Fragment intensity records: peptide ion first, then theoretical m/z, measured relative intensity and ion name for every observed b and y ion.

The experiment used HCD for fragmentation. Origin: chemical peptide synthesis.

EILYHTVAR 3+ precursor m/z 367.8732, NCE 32
175.119 ... 191 = y1
243.134 ... 13 = b2
246.156 ... 100 = y2
292.169 ... 870 = y5 2+
345.224 ... 216 = y3
373.701 ... 297 = y6 2+
430.243 ... 84 = y7 2+
446.272 ... 1000 = y4
583.331 ... 465 = y5
746.394 ... 113 = y6

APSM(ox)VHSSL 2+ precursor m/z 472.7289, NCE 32
110.071 ... 83 = immonium H
132.102 ... 115 = y1
169.097 ... 217 = b2
219.134 ... 180 = y2
256.129 ... 30 = b3
320.150 ... 63 = b6 2+
363.666 ... 72 = b7 2+
388.684 ... 11 = y7 2+
403.165 ... 26 = b4
437.210 ... 1000 = y8 2+
443.225 ... 299 = y4
502.233 ... 44 = b5
542.293 ... 100 = y5
639.292 ... 64 = b6
689.329 ... 101 = y6
726.324 ... 20 = b7
776.361 ... 578 = y7
813.356 ... 18 = b8
873.413 ... 123 = y8

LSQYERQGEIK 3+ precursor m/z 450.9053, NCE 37
147.113 ... 1000 = y1
201.123 ... 148 = b2
260.197 ... 614 = y2
329.182 ... 4 = b3
365.714 ... 36 = y6 2+
389.239 ... 15 = y3
430.235 ... 35 = y7 2+
446.261 ... 65 = y4
453.227 ... 6 = b7 2+
511.767 ... 127 = y8 2+
574.320 ... 30 = y5
575.796 ... 60 = y9 2+
619.312 ... 198 = y10 2+
730.421 ... 77 = y6
859.463 ... 98 = y7
1022.527 ... 224 = y8
1091.512 ... 55 = b9

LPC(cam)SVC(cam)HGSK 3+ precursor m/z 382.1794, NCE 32
147.113 ... 656 = y1
211.144 ... 227 = b2
214.616 ... 102 = y4 2+
234.145 ... 253 = y2
291.166 ... 641 = y3
344.166 ... 177 = y6 2+
387.682 ... 309 = y7 2+
428.225 ... 654 = y4
467.697 ... 937 = y8 2+
516.224 ... 807 = y9 2+
588.256 ... 682 = y5
687.324 ... 342 = y6
774.356 ... 1000 = y7
934.387 ... 711 = y8

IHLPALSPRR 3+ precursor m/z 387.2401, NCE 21
175.119 ... 17 = y1
251.150 ... 298 = b2
258.156 ... 2 = y4 2+
350.217 ... 62 = y6 2+
364.234 ... 129 = b3
366.724 ... 3 = b7 2+
398.743 ... 583 = y7 2+
428.273 ... 13 = y3
455.285 ... 1000 = y8 2+
515.305 ... 6 = y4
523.815 ... 140 = y9 2+
532.324 ... 11 = b5
628.389 ... 3 = y5
645.408 ... 3 = b6
699.426 ... 7 = y6
796.479 ... 13 = y7

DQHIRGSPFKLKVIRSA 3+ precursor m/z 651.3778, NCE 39
177.087 ... 62 = y2
244.093 ... 102 = b2
325.672 ... 32 = b5 2+
333.188 ... 144 = y3
337.221 ... 53 = y6 2+
354.183 ... 69 = b6 2+
381.152 ... 301 = b3
397.699 ... 193 = b7 2+
446.272 ... 296 = y4
457.811 ... 71 = y8 2+
519.759 ... 40 = b9 2+
545.341 ... 855 = y5
583.807 ... 103 = b10 2+
640.349 ... 155 = b11 2+
650.337 ... 76 = b5
673.436 ... 1000 = y6
707.358 ... 40 = b6
786.520 ... 931 = y7
794.390 ... 237 = b7
855.020 ... 86 = y15 2+
914.615 ... 213 = y8
1038.512 ... 199 = b9
1061.683 ... 47 = y9
1166.607 ... 86 = b10
1302.789 ... 38 = y12

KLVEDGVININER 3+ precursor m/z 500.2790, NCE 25
175.119 ... 83 = y1
266.148 ... 13 = y4 2+
304.162 ... 27 = y2
323.169 ... 49 = y5 2+
341.255 ... 24 = b3
379.711 ... 132 = y6 2+
418.204 ... 303 = y3
427.753 ... 9 = b8 2+
470.297 ... 11 = b4
484.774 ... 11 = b9 2+
531.289 ... 272 = y4
585.324 ... 48 = b5
629.325 ... 15 = y11 2+
642.346 ... 350 = b6
645.331 ... 842 = y5
662.859 ... 12 = b12 2+
741.414 ... 1000 = b7
758.416 ... 242 = y6
854.498 ... 136 = b8
968.541 ... 115 = b9

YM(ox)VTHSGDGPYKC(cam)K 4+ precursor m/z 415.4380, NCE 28
147.113 ... 103 = y1
307.143 ... 285 = y2
311.106 ... 131 = b2
324.644 ... 58 = b5 2+
337.824 ... 18 = y9 3+
348.181 ... 149 = y5 2+
376.692 ... 1000 = y6 2+
383.510 ... 213 = y10 3+
410.174 ... 45 = b3
417.193 ... 286 = y11 3+
434.205 ... 52 = y7 2+
435.238 ... 213 = y3
450.215 ... 356 = y12 3+
454.184 ... 80 = b8 2+
462.716 ... 155 = y8 2+
482.695 ... 177 = b9 2+
499.227 ... 543 = y13 3+
506.232 ... 496 = y9 2+
511.222 ... 57 = b4
574.761 ... 334 = y10 2+
598.302 ... 232 = y4
625.285 ... 367 = y11 2+
674.819 ... 64 = y12 2+
695.354 ... 66 = y5
752.376 ... 114 = y6
867.403 ... 23 = y7
924.424 ... 26 = y8
964.383 ... 14 = b9
1011.456 ... 62 = y9

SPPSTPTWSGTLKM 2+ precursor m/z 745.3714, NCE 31
185.092 ... 659 = b2
278.153 ... 161 = y2
282.145 ... 137 = b3
369.177 ... 70 = b4
391.237 ... 15 = y3
470.225 ... 95 = b5
492.285 ... 15 = y4
510.763 ... 29 = y9 2+
549.307 ... 65 = y5
561.287 ... 14 = y10 2+
636.339 ... 128 = y6
653.329 ... 126 = y12 2+
701.855 ... 570 = y13 2+
822.418 ... 48 = y7
854.404 ... 26 = b8
923.466 ... 15 = y8
1020.518 ... 674 = y9
1099.505 ... 15 = b11
1121.566 ... 122 = y10
1208.598 ... 181 = y11
1212.589 ... 31 = b12
1305.651 ... 1000 = y12

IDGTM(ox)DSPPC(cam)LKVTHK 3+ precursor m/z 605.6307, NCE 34
147.113 ... 1000 = y1
229.118 ... 332 = b2
284.172 ... 137 = y2
385.219 ... 166 = y3
491.779 ... 143 = y8 2+
540.305 ... 871 = y9 2+
583.821 ... 263 = y10 2+
641.335 ... 199 = y11 2+
714.852 ... 173 = y12 2+
765.376 ... 179 = y13 2+
851.400 ... 278 = y15 2+
982.550 ... 330 = y8
1079.603 ... 565 = y9
1166.635 ... 168 = y10
1281.662 ... 145 = y11

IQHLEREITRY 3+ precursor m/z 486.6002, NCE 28
182.081 ... 5 = y1
242.150 ... 78 = b2
338.182 ... 2 = y2
379.209 ... 31 = b3
389.222 ... 9 = b6 2+
419.233 ... 22 = y6 2+
439.230 ... 8 = y3
453.743 ... 6 = b7 2+
483.754 ... 55 = y7 2+
492.293 ... 5 = b4
510.285 ... 4 = b8 2+
540.296 ... 150 = y8 2+
552.314 ... 9 = y4
608.825 ... 1000 = y9 2+
621.336 ... 3 = b5
672.855 ... 309 = y10 2+
681.357 ... 6 = y5
837.458 ... 2 = y6

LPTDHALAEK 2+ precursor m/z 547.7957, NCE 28
147.113 ... 242 = y1
211.144 ... 46 = b2
276.155 ... 20 = y2
312.192 ... 11 = b3
347.193 ... 32 = y3
427.219 ... 26 = b4
442.727 ... 63 = y8 2+
460.277 ... 19 = y4
474.743 ... 11 = b9 2+
491.254 ... 1000 = y9 2+
531.314 ... 27 = y5
635.315 ... 24 = b6
668.373 ... 49 = y6
748.399 ... 17 = b7
783.400 ... 51 = y7
819.436 ... 19 = b8
884.447 ... 115 = y8
981.500 ... 64 = y9

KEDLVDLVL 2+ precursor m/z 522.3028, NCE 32
132.102 ... 1000 = y1
231.170 ... 301 = y2
258.145 ... 119 = b2
373.172 ... 238 = b3
486.256 ... 313 = b4